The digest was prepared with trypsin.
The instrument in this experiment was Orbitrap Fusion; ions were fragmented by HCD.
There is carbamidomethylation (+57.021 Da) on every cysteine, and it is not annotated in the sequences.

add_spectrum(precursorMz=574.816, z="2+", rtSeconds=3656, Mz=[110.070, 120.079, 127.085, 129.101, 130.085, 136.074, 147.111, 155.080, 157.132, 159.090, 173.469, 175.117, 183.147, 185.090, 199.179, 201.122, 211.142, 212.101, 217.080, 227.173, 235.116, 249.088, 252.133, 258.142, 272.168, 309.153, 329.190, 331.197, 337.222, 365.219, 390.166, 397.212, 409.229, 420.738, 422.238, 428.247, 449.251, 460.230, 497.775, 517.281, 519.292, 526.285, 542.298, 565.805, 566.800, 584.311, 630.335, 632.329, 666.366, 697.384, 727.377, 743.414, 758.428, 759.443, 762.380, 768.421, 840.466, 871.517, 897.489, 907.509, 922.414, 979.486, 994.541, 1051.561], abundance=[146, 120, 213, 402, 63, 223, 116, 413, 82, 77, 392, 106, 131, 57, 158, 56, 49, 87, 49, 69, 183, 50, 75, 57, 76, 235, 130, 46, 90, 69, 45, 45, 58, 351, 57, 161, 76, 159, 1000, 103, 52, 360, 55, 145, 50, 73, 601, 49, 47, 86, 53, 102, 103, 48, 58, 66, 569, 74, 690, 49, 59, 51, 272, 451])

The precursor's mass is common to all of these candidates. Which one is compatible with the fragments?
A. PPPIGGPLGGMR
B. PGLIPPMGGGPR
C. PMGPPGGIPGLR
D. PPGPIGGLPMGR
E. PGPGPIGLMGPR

E, sequence PGPGPIGLMGPR.

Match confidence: 0.99
Interpreted peaks:
ion	m/z
y1	175.117
y2	272.168
y3	329.190
y4	460.230
y6	630.335
y7	743.414
y8	840.466
y8++	420.738
y9	897.489
y9++	449.251
y10	994.541
y10++	497.775
y11	1051.561
y11++	526.285
b2	155.080
b3	252.133
b4	309.153
b6	519.292
a2	127.085
parent-H2O++	565.805
internal PI-CO	183.147
internal PI	211.142
internal GPG	212.101
internal PGPIG	422.238